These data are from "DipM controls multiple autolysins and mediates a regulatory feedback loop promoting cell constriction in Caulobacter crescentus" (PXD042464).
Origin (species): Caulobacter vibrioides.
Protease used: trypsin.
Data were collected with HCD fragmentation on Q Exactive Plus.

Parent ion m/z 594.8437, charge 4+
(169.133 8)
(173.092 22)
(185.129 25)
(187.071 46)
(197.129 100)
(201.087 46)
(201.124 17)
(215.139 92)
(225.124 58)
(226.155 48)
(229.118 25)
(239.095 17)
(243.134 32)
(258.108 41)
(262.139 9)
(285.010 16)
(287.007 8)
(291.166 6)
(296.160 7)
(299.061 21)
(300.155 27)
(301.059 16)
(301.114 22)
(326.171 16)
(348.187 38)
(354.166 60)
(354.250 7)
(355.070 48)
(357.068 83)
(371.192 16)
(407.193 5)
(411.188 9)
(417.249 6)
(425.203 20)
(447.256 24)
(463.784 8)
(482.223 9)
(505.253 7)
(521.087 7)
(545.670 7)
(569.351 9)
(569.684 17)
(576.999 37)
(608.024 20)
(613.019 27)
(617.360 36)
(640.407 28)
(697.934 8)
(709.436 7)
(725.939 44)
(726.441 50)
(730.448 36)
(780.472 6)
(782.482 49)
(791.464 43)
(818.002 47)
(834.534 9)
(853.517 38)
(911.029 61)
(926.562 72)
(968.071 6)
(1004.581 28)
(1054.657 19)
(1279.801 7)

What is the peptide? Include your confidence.
ELEALDAALGNPKKPVIGIVGGSK
Probability: 99%

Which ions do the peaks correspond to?
y3 at 291.17, y4 at 348.19, y5 at 447.26, y7 at 617.36, y8 at 730.45, y10 at 926.56, y10^2 at 463.78, y11 at 1054.66, y13 at 1279.80, y13^2 at 640.41, y15^2 at 725.94, y16^2 at 782.48, y17^2 at 818.00, y17^3 at 545.67, y18^2 at 853.52, y18^3 at 569.35, y19^2 at 911.03, b2 at 243.13, b2-H2O at 225.12, b3-H2O at 354.17, b4-H2O at 425.20, a2 at 215.14, int(PV-CO) at 169.13, int(EA-CO) at 173.09, int(AL) at 185.13, int(DA) at 187.07, int(PV) at 197.13, int(EA) at 201.09, int(LD-CO) at 201.12, int(PK) at 226.16, int(LD) at 229.12, int(DAA) at 258.11, int(ALD) at 300.16, int(PKK) at 354.25, int(ALDA) at 371.19, y18^3 13C at 569.68, y15^2 13C at 726.44

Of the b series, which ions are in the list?
b2.